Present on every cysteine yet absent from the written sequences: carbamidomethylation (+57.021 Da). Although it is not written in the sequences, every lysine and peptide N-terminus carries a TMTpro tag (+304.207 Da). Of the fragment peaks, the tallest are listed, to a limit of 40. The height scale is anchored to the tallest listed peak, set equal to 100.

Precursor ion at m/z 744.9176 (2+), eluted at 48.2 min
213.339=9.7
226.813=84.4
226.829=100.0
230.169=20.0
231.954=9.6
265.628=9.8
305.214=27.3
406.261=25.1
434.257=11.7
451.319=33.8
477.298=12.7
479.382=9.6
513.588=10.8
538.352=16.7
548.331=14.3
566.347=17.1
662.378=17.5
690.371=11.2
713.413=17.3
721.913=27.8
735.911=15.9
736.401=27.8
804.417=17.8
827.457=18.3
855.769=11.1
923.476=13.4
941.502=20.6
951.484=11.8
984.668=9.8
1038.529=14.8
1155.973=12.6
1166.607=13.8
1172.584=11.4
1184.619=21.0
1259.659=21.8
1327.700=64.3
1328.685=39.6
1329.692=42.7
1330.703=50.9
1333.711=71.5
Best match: TAANNFS[Formyl]K [leaning]
Neutral mass: 1487.821 Da
Ions assigned:
* 305.214 = whole tag
* 406.261 = b1
* 451.319 = y1
* 477.298 = b2
* 548.331 = b3
* 566.347 = y2
* 662.378 = b4
* 713.413 = y3
* 735.911 = parent-H2O++
* 736.401 = parent-NH3++
* 827.457 = y4
* 941.502 = y5

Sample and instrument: The sample was digested using trypsin. Instrument | Orbitrap Fusion Lumos.